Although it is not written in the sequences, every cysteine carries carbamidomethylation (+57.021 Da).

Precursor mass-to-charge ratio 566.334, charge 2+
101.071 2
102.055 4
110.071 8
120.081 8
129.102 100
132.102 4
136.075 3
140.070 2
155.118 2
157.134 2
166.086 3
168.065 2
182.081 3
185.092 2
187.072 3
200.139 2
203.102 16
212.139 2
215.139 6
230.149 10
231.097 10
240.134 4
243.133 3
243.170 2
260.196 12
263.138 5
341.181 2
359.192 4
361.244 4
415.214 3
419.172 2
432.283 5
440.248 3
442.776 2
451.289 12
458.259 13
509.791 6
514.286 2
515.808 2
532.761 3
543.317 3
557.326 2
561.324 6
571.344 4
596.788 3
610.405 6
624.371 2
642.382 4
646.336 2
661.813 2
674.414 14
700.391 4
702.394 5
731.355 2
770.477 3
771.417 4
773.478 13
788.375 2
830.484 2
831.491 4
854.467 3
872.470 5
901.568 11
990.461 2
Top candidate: TEKVLEATKL
Match confidence: near certain
PTMs: none; Formula: C50H90N12O17; Calculated mass: 1130.6547 Da
What each peak is: 203.102 [a2], 674.414 [y6], 458.259 [b4], 773.478 [y7], 260.196 [y2], 451.289 [y8^2], 901.568 [y8], 230.149 [internal TK], 231.097 [b2], 561.324 [y5], 215.139 [internal LE-CO], 872.470 [b8], 432.283 [y4], 771.417 [b7], 361.244 [y3], 359.192 [b3], 102.055 [E immonium], 132.102 [y1], 700.391 [b6], 571.344 [b5], 440.248 [b4-H2O], 243.133 [internal LE], 854.467 [b8-H2O], 543.317 [y5-H2O], 557.326 [precursor-H2O^2], 212.139 [internal TK-H2O], 341.181 [b3-H2O], 515.808 [y9^2], 442.776 [y8-NH3^2], 243.170 [y2-NH3]

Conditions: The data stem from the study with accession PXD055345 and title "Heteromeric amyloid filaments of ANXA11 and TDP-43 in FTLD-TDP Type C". organism=Homo sapiens. Experimental condition: material: prefrontal cortex, sarkosyl-insoluble filament extract; clinical group: FTLD-TDP type C; extract: sarkosyl-insoluble, chymotrypsin digest; fraction: 1. Peptides were generated by digestion with chymotrypsin. Acquisition: HCD on Q Exactive Plus.